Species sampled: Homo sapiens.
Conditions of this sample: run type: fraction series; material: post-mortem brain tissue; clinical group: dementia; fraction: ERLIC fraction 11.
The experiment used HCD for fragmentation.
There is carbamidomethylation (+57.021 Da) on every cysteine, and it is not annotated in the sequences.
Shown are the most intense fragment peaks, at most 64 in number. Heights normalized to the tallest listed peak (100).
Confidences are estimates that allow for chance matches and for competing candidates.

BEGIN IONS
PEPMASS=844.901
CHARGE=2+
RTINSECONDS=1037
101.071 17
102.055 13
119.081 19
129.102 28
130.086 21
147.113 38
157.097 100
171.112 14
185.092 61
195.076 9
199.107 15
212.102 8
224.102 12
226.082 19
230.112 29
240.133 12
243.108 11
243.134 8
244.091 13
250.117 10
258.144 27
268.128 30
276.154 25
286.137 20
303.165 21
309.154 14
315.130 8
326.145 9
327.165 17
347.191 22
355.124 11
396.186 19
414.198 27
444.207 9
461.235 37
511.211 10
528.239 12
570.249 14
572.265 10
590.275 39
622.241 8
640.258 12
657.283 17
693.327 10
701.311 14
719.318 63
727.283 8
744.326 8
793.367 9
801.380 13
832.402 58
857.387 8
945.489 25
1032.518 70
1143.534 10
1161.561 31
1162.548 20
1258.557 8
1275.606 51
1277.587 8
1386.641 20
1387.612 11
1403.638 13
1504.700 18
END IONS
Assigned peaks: 147.113 [y1], 276.154 [y2], 347.191 [y3], 461.235 [y4], 590.275 [y5], 719.318 [y6], 832.402 [y7], 945.489 [y8], 1032.518 [y9], 1161.561 [y10], 1275.606 [y11], 1504.700 [y13], 801.380 [y14 2+], 185.092 [b2], 286.137 [b3], 414.198 [b4], 528.239 [b5], 657.283 [b6], 857.387 [b8], 129.102 [y1-H2O], 130.086 [y1-NH3], 444.207 [y4-NH3], 572.265 [y5-H2O], 701.311 [y6-H2O], 1143.534 [y10-H2O], 1258.557 [y11-NH3], 1386.641 [y12-NH3], 693.327 [y12-H2O 2+], 268.128 [b3-H2O], 396.186 [b4-H2O], 511.211 [b5-NH3], 640.258 [b6-NH3], 727.283 [b7-NH3], 157.097 [a2], 258.144 [a3], 171.112 [int(PT-CO)], 199.107 [int(PT)], 212.102 [int(TQ-H2O)], 226.082 [int(NE-H2O)], 230.112 [int(TQ)], 243.108 [int(QN)], 243.134 [int(LE)], 244.091 [int(NE)], 309.154 [int(PTQ-H2O)], 315.130 [int(ENA)], 327.165 [int(PTQ)], 570.249 [int(PTQNE)], 101.071 [imm. Q], 102.055 [imm. E]
Proposed peptide: SPTQNESLLEENAEK [99%]
Molecular formula: C69H113N19O30
Matched intensity: 87%
Source protein: AP-3 complex subunit beta-2 (AP3B2, Q13367)
Location: 253-267
Protein's organism: Homo sapiens
Neutral mass: 1687.787 Da
Order not fixed by the main ion series: none